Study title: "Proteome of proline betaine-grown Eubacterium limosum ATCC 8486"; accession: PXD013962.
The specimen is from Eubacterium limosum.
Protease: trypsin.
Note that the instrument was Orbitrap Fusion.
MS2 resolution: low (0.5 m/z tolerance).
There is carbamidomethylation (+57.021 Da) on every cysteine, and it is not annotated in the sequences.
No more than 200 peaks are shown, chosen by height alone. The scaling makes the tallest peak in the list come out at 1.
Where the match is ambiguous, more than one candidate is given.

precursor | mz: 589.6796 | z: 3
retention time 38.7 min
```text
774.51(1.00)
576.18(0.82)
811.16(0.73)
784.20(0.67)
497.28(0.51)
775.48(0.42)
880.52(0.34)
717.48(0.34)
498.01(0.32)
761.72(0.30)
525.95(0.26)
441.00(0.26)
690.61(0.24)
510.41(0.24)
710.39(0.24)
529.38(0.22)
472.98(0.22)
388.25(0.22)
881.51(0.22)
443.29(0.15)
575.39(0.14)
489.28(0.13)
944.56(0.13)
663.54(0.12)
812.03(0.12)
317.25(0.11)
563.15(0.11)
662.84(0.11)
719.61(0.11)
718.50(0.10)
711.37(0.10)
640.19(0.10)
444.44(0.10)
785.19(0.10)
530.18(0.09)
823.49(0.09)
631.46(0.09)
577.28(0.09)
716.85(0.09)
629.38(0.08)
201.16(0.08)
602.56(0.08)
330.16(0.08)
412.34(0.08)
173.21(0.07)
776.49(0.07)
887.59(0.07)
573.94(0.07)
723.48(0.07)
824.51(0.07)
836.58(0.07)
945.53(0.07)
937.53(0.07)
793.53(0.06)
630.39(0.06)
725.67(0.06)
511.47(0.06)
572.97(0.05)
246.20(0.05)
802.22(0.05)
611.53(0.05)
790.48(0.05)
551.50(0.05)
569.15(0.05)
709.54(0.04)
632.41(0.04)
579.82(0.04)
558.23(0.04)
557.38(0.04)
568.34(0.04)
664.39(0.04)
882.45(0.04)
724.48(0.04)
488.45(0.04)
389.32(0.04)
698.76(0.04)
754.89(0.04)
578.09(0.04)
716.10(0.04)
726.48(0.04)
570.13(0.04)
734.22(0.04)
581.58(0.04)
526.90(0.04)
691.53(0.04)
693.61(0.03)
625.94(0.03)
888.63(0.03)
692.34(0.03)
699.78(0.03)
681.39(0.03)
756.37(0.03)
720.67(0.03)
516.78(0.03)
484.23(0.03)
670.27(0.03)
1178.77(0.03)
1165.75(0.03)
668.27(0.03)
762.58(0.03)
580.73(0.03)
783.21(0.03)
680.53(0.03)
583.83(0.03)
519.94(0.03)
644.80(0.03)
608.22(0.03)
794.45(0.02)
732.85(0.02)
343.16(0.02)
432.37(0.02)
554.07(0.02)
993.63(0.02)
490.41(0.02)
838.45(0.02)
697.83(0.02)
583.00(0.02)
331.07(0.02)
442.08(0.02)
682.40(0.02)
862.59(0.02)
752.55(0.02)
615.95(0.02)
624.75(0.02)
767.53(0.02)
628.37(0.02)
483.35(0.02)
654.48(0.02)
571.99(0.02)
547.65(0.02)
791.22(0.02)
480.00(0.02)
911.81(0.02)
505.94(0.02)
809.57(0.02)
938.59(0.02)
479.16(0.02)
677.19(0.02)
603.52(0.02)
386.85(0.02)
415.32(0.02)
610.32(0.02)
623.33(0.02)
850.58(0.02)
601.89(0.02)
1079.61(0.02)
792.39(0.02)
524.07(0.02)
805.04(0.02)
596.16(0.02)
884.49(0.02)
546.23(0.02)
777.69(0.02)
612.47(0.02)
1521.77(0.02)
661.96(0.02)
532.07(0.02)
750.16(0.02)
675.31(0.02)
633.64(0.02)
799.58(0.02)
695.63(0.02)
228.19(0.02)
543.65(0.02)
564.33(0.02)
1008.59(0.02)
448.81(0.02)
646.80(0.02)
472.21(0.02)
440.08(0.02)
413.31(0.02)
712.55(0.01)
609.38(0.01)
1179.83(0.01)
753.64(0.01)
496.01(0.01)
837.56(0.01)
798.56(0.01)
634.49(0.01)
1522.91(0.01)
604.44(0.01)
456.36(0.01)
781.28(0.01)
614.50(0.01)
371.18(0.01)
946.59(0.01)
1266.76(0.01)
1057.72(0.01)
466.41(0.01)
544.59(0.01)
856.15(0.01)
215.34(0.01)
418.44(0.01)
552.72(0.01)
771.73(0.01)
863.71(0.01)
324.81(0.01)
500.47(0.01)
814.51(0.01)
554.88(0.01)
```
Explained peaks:
mz,ion
246.20,y2
317.25,y3
388.25,y4
489.28,y5
717.48,y7
774.51,y8
887.59,y9
944.56,y10
472.98,y10(2+)
529.38,y11(2+)
662.84,y14(2+)
719.61,y15(2+)
784.20,y16(2+)
201.16,b2
330.16,b3
443.29,b4
710.39,b7
823.49,b8
880.52,b9
441.00,b9(2+)
993.63,b10
497.28,b10(2+)
525.95,b11(2+)
1165.75,b12
640.19,b13(2+)
690.61,b14(2+)
761.72,b16(2+)
811.16,b17(2+)
716.85,b15-H2O(2+)
173.21,a2
389.32,y4 iso1
490.41,y5 iso1
711.37,b7 iso1
718.50,y7 iso1
775.48,y8 iso1
881.51,b9 iso1
888.63,y9 iso1
945.53,y10 iso1
Proposed peptide: SLEIPAVLGLGDITAAVK - 99%
Error: -1.1 ppm
Matched intensity: 55%
Bond coverage: 14 of 17
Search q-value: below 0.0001
Neutral mass: 1766.017 Da
Residues the ladder does not order: S1-L2, P5-V7